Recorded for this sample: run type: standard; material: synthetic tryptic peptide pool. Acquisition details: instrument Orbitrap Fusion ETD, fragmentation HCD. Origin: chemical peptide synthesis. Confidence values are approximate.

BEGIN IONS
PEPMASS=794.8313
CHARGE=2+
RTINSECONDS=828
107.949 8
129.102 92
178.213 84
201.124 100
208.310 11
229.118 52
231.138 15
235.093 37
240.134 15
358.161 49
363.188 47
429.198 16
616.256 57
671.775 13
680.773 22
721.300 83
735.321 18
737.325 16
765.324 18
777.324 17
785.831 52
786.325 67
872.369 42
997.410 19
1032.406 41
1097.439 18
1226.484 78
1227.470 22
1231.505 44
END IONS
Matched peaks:
y2 +SE 235.09
y3 +K 363.19
y6 +DQE 735.32
y7 +H 872.37
y8 +C[+57.0215] 1032.41
y10 +AQ 1231.51
y10(2+) 616.26
y11(2+) +E 680.77
y12(2+) +L 737.33
b2 +DL 229.12
b3 +E 358.16
b4 +A 429.20
b9 1097.44
b10 +E 1226.48
b12(2+) +KS 721.30
y11-H2O(2+) 671.78
a2 201.12
prec-H2O(2+) 785.83
prec-NH3(2+) 786.33
b10 M+1 1227.47
ID: DLEAQC[+57.0215]HDQEKSE (confident)
Mods: carbamidomethylation on C6 | Molecular formula: C62H97N19O28S | Theoretical neutral mass: 1587.6471 Da | Share of listed intensity explained: 76% | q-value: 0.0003 | Cleavage: one end was not made by the enzyme